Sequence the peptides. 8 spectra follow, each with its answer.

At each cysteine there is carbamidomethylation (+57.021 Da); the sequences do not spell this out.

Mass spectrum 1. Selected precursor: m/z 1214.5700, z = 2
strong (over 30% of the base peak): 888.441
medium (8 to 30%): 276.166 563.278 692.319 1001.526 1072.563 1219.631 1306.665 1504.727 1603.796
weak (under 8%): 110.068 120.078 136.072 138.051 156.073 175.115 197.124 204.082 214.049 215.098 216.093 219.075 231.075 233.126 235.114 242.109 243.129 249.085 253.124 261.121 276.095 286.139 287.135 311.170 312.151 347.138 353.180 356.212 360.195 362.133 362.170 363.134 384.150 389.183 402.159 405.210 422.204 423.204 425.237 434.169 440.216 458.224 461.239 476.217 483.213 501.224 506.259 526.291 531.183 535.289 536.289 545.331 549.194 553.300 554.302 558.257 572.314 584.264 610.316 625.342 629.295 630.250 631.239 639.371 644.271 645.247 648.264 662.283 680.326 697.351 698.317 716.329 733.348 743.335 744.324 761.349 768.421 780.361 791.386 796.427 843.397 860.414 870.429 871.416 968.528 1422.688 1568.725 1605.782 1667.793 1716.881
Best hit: VDANTM(ox)IVM(ox)DSFALPVEGTETR (0.99)
Calculated mass: 2427.1298 Da; Explained intensity: 66%; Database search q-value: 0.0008; Precursor neutral mass: 2427.125 Da
Fragment matches:
| m/z | ion |
|---|---|
| 276.166 | y2 |
| 286.139 | b3 |
| 287.135 | internal ANT |
| 360.195 | internal M(ox)IV |
| 363.134 | internal NTM(ox) |
| 402.159 | internal DANT |
| 405.210 | y3 |
| 434.169 | internal ANTM(ox) |
| 461.239 | internal TM(ox)IV |
| 476.217 | internal NTM(ox)I |
| 506.259 | y4 |
| 563.278 | y5 |
| 584.264 | b6-CH4SO |
| 610.316 | y11 2+ |
| 630.250 | b6-H2O |
| 631.239 | b6-NH3 |
| 648.264 | b6 |
| 692.319 | y6 |
| 697.351 | b7-CH4SO |
| 743.335 | b7-H2O |
| 744.324 | b7-NH3 |
| 761.349 | b7 |
| 791.386 | y7 |
| 843.397 | b8-NH3 |
| 860.414 | b8 |
| 870.429 | y8-H2O |
| 871.416 | y8-NH3 |
| 888.441 | y8 |
| 1001.526 | y9 |
| 1072.563 | y10 |
| 1219.631 | y11 |
| 1306.665 | y12 |
| 1504.727 | y14-CH4SO |
| 1568.725 | y14 |
| 1603.796 | y15-CH4SO |
| 1667.793 | y15 |
| 1716.881 | y16-CH4SO |

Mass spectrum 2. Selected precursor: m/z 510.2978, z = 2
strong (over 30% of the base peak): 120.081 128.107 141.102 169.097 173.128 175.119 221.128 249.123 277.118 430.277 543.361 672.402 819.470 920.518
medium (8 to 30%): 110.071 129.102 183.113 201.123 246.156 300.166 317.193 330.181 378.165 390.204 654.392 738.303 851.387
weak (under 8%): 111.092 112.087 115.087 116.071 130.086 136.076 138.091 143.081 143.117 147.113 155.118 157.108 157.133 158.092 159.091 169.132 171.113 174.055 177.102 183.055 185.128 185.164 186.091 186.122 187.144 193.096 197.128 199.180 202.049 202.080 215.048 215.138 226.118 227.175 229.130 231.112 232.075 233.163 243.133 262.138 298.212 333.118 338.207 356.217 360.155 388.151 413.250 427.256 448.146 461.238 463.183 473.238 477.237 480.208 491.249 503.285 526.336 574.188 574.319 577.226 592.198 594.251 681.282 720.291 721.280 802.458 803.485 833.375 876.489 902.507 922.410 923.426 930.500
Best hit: VTFELLAAR (0.99)
Calculated mass: 1018.5811 Da; Explained intensity: 71%; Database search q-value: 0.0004; Precursor neutral mass: 1018.581 Da
Fragment matches:
| m/z | ion |
|---|---|
| 112.087 | imm(R-NH3) |
| 115.087 | internal AA-CO |
| 120.081 | imm(F) |
| 143.081 | internal AA |
| 157.108 | y1-H2O |
| 157.133 | internal LA-CO |
| 158.092 | y1-NH3 |
| 173.128 | a2 |
| 175.119 | y1 |
| 183.113 | b2-H2O |
| 185.128 | internal LA |
| 199.180 | internal LL-CO |
| 201.123 | b2 |
| 215.138 | internal EL-CO |
| 221.128 | internal TF-CO |
| 227.175 | internal LL |
| 229.130 | y2-NH3 |
| 231.112 | internal TF-H2O |
| 243.133 | internal EL |
| 246.156 | y2 |
| 249.123 | internal TF |
| 277.118 | internal FE |
| 298.212 | internal LLA |
| 300.166 | y3-NH3 |
| 317.193 | y3 |
| 330.181 | b3-H2O |
| 338.207 | internal ELL-H2O |
| 356.217 | internal ELL |
| 360.155 | internal TFE-H2O |
| 378.165 | internal TFE |
| 390.204 | internal FEL |
| 413.250 | y4-NH3 |
| 427.256 | internal ELLA |
| 430.277 | y4 |
| 477.237 | b4 |
| 491.249 | internal TFEL |
| 503.285 | internal FELL |
| 526.336 | y5-NH3 |
| 543.361 | y5 |
| 654.392 | y6-H2O |
| 672.402 | y6 |
| 819.470 | y7 |
| 902.507 | y8-H2O |
| 920.518 | y8 |

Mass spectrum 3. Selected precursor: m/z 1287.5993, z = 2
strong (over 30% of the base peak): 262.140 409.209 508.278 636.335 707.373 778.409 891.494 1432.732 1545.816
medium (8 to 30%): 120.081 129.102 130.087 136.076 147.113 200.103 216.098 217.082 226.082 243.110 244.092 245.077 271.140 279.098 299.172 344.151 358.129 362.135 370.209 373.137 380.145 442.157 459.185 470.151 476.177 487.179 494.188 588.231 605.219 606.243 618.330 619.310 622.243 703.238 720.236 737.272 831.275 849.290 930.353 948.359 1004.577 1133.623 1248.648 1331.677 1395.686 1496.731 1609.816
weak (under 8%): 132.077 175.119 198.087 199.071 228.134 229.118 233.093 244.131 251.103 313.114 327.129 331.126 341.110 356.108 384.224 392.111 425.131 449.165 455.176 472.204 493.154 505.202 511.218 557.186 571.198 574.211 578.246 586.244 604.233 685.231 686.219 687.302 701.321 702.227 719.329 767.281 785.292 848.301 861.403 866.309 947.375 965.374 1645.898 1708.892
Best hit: YDTNQDEVLTM(ox)DEIIAAQVFDK (0.99)
Calculated mass: 2573.1843 Da; Explained intensity: 79%; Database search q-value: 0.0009; Precursor neutral mass: 2573.184 Da
Fragment matches:
| m/z | ion |
|---|---|
| 120.081 | imm(F) |
| 129.102 | y1-H2O |
| 130.087 | y1-NH3 |
| 136.076 | imm(Y) |
| 147.113 | y1 |
| 198.087 | internal TN-H2O |
| 199.071 | internal DT-H2O |
| 200.103 | internal AQ |
| 216.098 | internal TN |
| 217.082 | internal DT |
| 228.134 | internal QV |
| 229.118 | internal EV |
| 243.110 | internal NQ |
| 244.092 | internal QD |
| 244.131 | y2-H2O |
| 245.077 | internal DE |
| 251.103 | a2 |
| 262.140 | y2 |
| 271.140 | internal AAQ |
| 279.098 | b2 |
| 299.172 | internal AQV |
| 313.114 | internal DTN-H2O |
| 331.126 | internal DTN |
| 362.135 | b3-H2O |
| 370.209 | internal AAQV |
| 373.137 | internal QDE |
| 380.145 | b3 |
| 384.224 | internal IAAQ |
| 392.111 | internal M(ox)DE |
| 409.209 | y3 |
| 459.185 | internal DTNQ |
| 472.204 | internal QDEV |
| 476.177 | b4-H2O |
| 487.179 | internal NQDE |
| 494.188 | b4 |
| 508.278 | y4 |
| 604.233 | b5-H2O |
| 605.219 | b5-NH3 |
| 618.330 | y5-H2O |
| 619.310 | y5-NH3 |
| 622.243 | b5 |
| 636.335 | y5 |
| 707.373 | y6 |
| 737.272 | b6 |
| 778.409 | y7 |
| 848.301 | b7-H2O |
| 849.290 | b7-NH3 |
| 866.309 | b7 |
| 891.494 | y8 |
| 947.375 | b8-H2O |
| 948.359 | b8-NH3 |
| 1004.577 | y9 |
| 1133.623 | y10 |
| 1248.648 | y11 |
| 1331.677 | y12-CH4SO |
| 1395.686 | y12 |
| 1432.732 | y13-CH4SO |
| 1496.731 | y13 |
| 1545.816 | y14-CH4SO |
| 1609.816 | y14 |
| 1708.892 | y15 |

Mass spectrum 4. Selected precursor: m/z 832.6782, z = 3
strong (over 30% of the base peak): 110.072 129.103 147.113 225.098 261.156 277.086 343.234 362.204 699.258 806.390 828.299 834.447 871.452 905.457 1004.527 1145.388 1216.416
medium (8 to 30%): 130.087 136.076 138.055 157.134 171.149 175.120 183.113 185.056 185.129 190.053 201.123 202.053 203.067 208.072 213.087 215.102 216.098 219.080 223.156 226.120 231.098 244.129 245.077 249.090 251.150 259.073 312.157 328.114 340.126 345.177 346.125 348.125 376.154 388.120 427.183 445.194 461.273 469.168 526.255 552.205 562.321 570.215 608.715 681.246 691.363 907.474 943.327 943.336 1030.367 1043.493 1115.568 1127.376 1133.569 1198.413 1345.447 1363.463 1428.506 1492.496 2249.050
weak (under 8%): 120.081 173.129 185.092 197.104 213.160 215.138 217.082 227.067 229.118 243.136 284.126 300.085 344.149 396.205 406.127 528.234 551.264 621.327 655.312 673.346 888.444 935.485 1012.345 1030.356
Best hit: SHDETEEDSDAM(ox)EVVDETVTNK (0.99)
Calculated mass: 2495.0130 Da; Explained intensity: 73%; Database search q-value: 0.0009; Precursor neutral mass: 2495.013 Da
Fragment matches:
| m/z | ion |
|---|---|
| 110.072 | imm(H) |
| 129.103 | y1-H2O |
| 130.087 | y1-NH3 |
| 147.113 | y1 |
| 173.129 | internal TV-CO |
| 183.113 | internal TV-H2O |
| 185.056 | internal DS-H2O |
| 197.104 | a2 |
| 201.123 | internal TV |
| 203.067 | internal DS |
| 213.087 | internal ET-H2O |
| 215.102 | internal VD |
| 216.098 | internal TN |
| 217.082 | internal DE-CO |
| 219.080 | internal AM(ox) |
| 225.098 | b2 |
| 227.067 | internal DE-H2O |
| 229.118 | internal EV |
| 231.098 | internal ET |
| 244.129 | y2-NH3 |
| 245.077 | internal DE |
| 249.090 | internal M(ox)E-CO |
| 259.073 | internal M(ox)E-H2O |
| 261.156 | y2 |
| 277.086 | internal M(ox)E |
| 328.114 | internal DET-H2O |
| 340.126 | b3 |
| 345.177 | y3-NH3 |
| 346.125 | internal DET |
| 348.125 | internal AM(ox)E |
| 362.204 | y3 |
| 376.154 | internal M(ox)EV |
| 445.194 | internal VDET |
| 461.273 | y4 |
| 469.168 | b4 |
| 552.205 | b5-H2O |
| 562.321 | y5 |
| 570.215 | b5 |
| 608.715 | b11 2+ |
| 673.346 | y6-H2O |
| 681.246 | b6-H2O |
| 691.363 | y6 |
| 699.258 | b6 |
| 806.390 | y7 |
| 828.299 | b7 |
| 905.457 | y8 |
| 943.327 | b8 |
| 1004.527 | y9 |
| 1012.345 | b9-H2O |
| 1030.356 | b9 |
| 1115.568 | y10-H2O |
| 1127.376 | b10-H2O |
| 1133.569 | y10 |
| 1145.388 | b10 |
| 1198.413 | b11-H2O |
| 1216.416 | b11 |
| 1345.447 | b12-H2O |
| 1363.463 | b12 |
| 1428.506 | b13-CH4SO |
| 1492.496 | b13 |

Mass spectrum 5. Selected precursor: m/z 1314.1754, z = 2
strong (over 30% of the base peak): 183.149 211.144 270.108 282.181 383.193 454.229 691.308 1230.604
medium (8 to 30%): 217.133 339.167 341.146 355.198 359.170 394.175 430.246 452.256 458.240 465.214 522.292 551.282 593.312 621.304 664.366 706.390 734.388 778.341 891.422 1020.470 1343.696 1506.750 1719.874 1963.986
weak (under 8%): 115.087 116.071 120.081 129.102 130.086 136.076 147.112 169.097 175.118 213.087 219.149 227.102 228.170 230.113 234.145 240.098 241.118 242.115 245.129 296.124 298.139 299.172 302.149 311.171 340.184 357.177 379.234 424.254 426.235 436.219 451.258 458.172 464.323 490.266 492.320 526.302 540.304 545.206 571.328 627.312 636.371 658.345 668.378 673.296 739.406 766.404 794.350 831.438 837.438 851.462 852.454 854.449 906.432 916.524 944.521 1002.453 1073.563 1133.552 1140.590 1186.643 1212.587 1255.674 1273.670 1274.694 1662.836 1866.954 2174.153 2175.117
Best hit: GDPIAPIPFGGVYLPLELSPEACSK (0.99)
Calculated mass: 2626.3353 Da; Explained intensity: 78%; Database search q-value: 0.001; Precursor neutral mass: 2626.336 Da
Fragment matches:
| m/z | ion |
|---|---|
| 120.081 | imm(F) |
| 129.102 | y1-H2O |
| 130.086 | y1-NH3 |
| 136.076 | imm(Y) |
| 147.112 | y1 |
| 169.097 | internal AP |
| 183.149 | internal PI-CO |
| 211.144 | internal PI |
| 213.087 | internal DP |
| 217.133 | internal PF-CO |
| 227.102 | internal PE |
| 234.145 | y2 |
| 242.115 | a3 |
| 245.129 | internal PF |
| 270.108 | b3 |
| 282.181 | internal PIA |
| 298.139 | internal PEA |
| 302.149 | internal PFG |
| 340.184 | internal PLE |
| 355.198 | a4 |
| 359.170 | internal PFGG |
| 379.234 | internal PIAP |
| 383.193 | b4 |
| 394.175 | y3 |
| 426.235 | a5 |
| 436.219 | b5-H2O |
| 454.229 | b5 |
| 458.172 | internal PEAC |
| 458.240 | internal PFGGV |
| 465.214 | y4 |
| 492.320 | internal PIAPI |
| 540.304 | internal PLELS |
| 545.206 | internal PEACS |
| 551.282 | b6 |
| 621.304 | internal PFGGVY |
| 636.371 | a7 |
| 664.366 | b7 |
| 673.296 | y6-H2O |
| 691.308 | y6 |
| 778.341 | y7 |
| 891.422 | y8 |
| 1002.453 | y9-H2O |
| 1020.470 | y9 |
| 1133.552 | y10 |
| 1212.587 | y11-H2O |
| 1230.604 | y11 |
| 1343.696 | y12 |
| 1506.750 | y13 |
| 1662.836 | y15 |
| 1719.874 | y16 |
| 1963.986 | y18 |

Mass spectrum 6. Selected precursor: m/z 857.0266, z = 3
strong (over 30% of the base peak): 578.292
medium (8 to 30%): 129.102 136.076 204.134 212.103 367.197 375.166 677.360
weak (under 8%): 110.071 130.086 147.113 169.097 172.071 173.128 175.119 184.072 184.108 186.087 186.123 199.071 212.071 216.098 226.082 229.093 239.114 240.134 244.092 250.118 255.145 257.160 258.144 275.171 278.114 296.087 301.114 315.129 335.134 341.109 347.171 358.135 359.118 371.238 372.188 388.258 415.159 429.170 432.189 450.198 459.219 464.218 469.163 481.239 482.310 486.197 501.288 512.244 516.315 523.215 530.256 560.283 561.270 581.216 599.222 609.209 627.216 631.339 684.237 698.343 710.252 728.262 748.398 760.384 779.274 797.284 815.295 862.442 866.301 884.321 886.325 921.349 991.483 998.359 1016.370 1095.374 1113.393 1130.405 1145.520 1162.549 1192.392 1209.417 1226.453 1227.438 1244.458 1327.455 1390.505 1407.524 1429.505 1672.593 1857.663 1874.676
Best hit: ENDMHTSSNNNYGNENAVPNYGK (0.99)
Calculated mass: 2568.0572 Da; Explained intensity: 79%; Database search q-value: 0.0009; Precursor neutral mass: 2568.058 Da
Fragment matches:
| m/z | ion |
|---|---|
| 110.071 | imm(H) |
| 129.102 | y1-H2O |
| 130.086 | y1-NH3 |
| 136.076 | imm(Y) |
| 147.113 | y1 |
| 172.071 | internal GN |
| 184.108 | internal PN-CO |
| 186.087 | internal NA |
| 186.123 | y2-H2O |
| 204.134 | y2 |
| 212.103 | internal PN |
| 216.098 | a2 |
| 226.082 | b2-H2O |
| 229.093 | internal NN |
| 239.114 | internal HT |
| 244.092 | b2 |
| 250.118 | internal NY-CO |
| 278.114 | internal NY |
| 301.114 | internal GNE |
| 315.129 | internal ENA |
| 335.134 | internal NYG |
| 341.109 | b3-H2O |
| 358.135 | internal NEN |
| 359.118 | b3 |
| 367.197 | y3 |
| 375.166 | internal PNY |
| 415.159 | internal GNEN |
| 429.170 | internal NENA |
| 432.189 | internal PNYG |
| 464.218 | y4-NH3 |
| 481.239 | y4 |
| 561.270 | y5-NH3 |
| 578.292 | y5 |
| 599.222 | a5 |
| 609.209 | b5-H2O |
| 627.216 | b5 |
| 677.360 | y6 |
| 710.252 | b6-H2O |
| 728.262 | b6 |
| 748.398 | y7 |
| 797.284 | b7-H2O |
| 815.295 | b7 |
| 862.442 | y8 |
| 884.321 | b8-H2O |
| 991.483 | y9 |
| 998.359 | b9-H2O |
| 1016.370 | b9 |
| 1113.393 | b10-NH3 |
| 1130.405 | b10 |
| 1145.520 | y11-NH3 |
| 1162.549 | y11 |
| 1226.453 | b11-H2O |
| 1227.438 | b11-NH3 |
| 1244.458 | b11 |
| 1390.505 | b12-NH3 |
| 1407.524 | b12 |

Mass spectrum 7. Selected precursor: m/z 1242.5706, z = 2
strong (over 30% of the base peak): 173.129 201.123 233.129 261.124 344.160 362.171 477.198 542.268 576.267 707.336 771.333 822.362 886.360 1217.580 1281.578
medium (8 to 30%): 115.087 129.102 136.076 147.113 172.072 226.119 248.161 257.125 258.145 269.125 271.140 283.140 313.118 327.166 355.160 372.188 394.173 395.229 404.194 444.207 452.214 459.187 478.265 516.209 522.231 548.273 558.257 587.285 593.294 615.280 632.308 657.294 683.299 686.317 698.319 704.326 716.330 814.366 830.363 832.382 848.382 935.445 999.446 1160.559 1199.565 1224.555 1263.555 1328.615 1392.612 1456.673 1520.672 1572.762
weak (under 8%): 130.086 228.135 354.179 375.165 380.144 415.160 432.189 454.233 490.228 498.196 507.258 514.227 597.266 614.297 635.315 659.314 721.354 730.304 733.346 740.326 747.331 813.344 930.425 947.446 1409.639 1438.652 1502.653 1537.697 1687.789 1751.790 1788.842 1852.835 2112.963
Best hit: TVGNPYTDVQQGPQIDNDM(ox)FTK (0.99)
Calculated mass: 2483.1275 Da; Explained intensity: 79%; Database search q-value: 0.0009; Precursor neutral mass: 2483.127 Da
Fragment matches:
| m/z | ion |
|---|---|
| 129.102 | y1-H2O |
| 130.086 | y1-NH3 |
| 136.076 | imm(Y) |
| 147.113 | y1 |
| 172.072 | internal GN |
| 173.129 | a2 |
| 201.123 | b2 |
| 226.119 | internal PQ |
| 228.135 | internal VQ |
| 233.129 | internal PY-CO |
| 248.161 | y2 |
| 257.125 | internal QQ |
| 258.145 | b3 |
| 261.124 | internal PY |
| 269.125 | internal GNP |
| 271.140 | internal VGN |
| 283.140 | internal QGP |
| 344.160 | internal PYT-H2O |
| 354.179 | b4-H2O |
| 355.160 | b4-NH3 |
| 362.171 | internal PYT |
| 372.188 | b4 |
| 375.165 | internal NPY |
| 380.144 | internal YTD |
| 395.229 | y3 |
| 432.189 | internal GNPY |
| 444.207 | internal TDVQ |
| 452.214 | b5-NH3 |
| 454.233 | internal PQID |
| 477.198 | internal PYTD |
| 478.265 | y4-CH4SO |
| 542.268 | y4 |
| 576.267 | internal PYTDV |
| 593.294 | y5-CH4SO |
| 614.297 | b6-H2O |
| 615.280 | b6-NH3 |
| 632.308 | b6 |
| 657.294 | y5 |
| 683.299 | internal PQIDND |
| 704.326 | internal PYTDVQ |
| 707.336 | y6-CH4SO |
| 716.330 | b7-NH3 |
| 733.346 | b7 |
| 771.333 | y6 |
| 822.362 | y7-CH4SO |
| 830.363 | b8-H2O |
| 848.382 | b8 |
| 886.360 | y7 |
| 930.425 | b9-NH3 |
| 935.445 | y8-CH4SO |
| 947.446 | b9 |
| 999.446 | y8 |
| 1160.559 | y10-CH4SO |
| 1217.580 | y11-CH4SO |
| 1224.555 | y10 |
| 1263.555 | y11-H2O |
| 1281.578 | y11 |
| 1392.612 | y12-NH3 |
| 1409.639 | y12 |
| 1520.672 | y13-NH3 |
| 1537.697 | y13 |
| 1572.762 | y14-CH4SO |
| 1687.789 | y15-CH4SO |
| 1751.790 | y15 |
| 1788.842 | y16-CH4SO |
| 1852.835 | y16 |
| 2112.963 | y18 |

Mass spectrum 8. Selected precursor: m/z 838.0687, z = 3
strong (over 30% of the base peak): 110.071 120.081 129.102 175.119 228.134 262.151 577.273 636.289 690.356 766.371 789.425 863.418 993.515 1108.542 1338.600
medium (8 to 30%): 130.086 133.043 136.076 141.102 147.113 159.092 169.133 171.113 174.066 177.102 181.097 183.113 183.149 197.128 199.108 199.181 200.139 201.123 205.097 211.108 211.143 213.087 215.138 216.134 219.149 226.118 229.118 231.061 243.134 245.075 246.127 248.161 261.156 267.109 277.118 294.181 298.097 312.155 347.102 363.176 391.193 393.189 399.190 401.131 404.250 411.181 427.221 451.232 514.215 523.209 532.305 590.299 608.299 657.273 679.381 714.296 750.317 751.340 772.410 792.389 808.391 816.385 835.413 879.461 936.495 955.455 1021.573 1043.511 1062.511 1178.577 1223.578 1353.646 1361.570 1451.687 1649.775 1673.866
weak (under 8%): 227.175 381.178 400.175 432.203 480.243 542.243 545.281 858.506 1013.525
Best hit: INPQHCIPTLDDDGFVLWESR (0.99)
Calculated mass: 2511.1853 Da; Explained intensity: 64%; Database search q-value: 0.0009; Precursor neutral mass: 2511.184 Da
Fragment matches:
| m/z | ion |
|---|---|
| 110.071 | imm(H) |
| 120.081 | imm(F) |
| 133.043 | imm(C(cam)) |
| 159.092 | imm(W) |
| 171.113 | internal PT-CO |
| 175.119 | y1 |
| 177.102 | internal GF-CO |
| 181.097 | internal PT-H2O |
| 183.149 | internal IP-CO |
| 197.128 | internal TL-H2O |
| 199.108 | internal PT |
| 200.139 | a2 |
| 201.123 | internal LD-CO |
| 205.097 | internal GF |
| 211.108 | b2-NH3 |
| 211.143 | internal IP |
| 215.138 | internal TL |
| 226.118 | internal PQ |
| 228.134 | b2 |
| 229.118 | internal LD |
| 231.061 | internal DD |
| 262.151 | y2 |
| 298.097 | internal HC |
| 363.176 | internal PQH |
| 391.193 | y3 |
| 411.181 | internal HCI |
| 427.221 | internal PTLD |
| 523.209 | internal PQHC |
| 542.243 | internal PTLDD |
| 577.273 | y4 |
| 590.299 | b5 |
| 636.289 | internal PQHCI |
| 657.273 | internal PTLDDD |
| 690.356 | y5 |
| 751.340 | b13-H2O 2+ |
| 789.425 | y6 |
| 816.385 | y14-H2O 2+ |
| 863.418 | b7 |
| 936.495 | y7 |
| 993.515 | y8 |
| 1043.511 | b9-H2O |
| 1108.542 | y9 |
| 1223.578 | y10 |
| 1338.600 | y11 |
| 1451.687 | y12 |
| 1649.775 | y14 |

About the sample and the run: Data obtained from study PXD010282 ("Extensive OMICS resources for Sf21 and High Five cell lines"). Organisms in this study: Spodoptera frugiperda and Trichoplusia ni. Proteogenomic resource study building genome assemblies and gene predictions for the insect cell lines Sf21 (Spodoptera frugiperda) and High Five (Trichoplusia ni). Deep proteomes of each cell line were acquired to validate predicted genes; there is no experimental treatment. Digestion of the proteins employed trypsin. Fragment m/z values are singly charged equivalents where a charge could be assigned, and as recorded otherwise.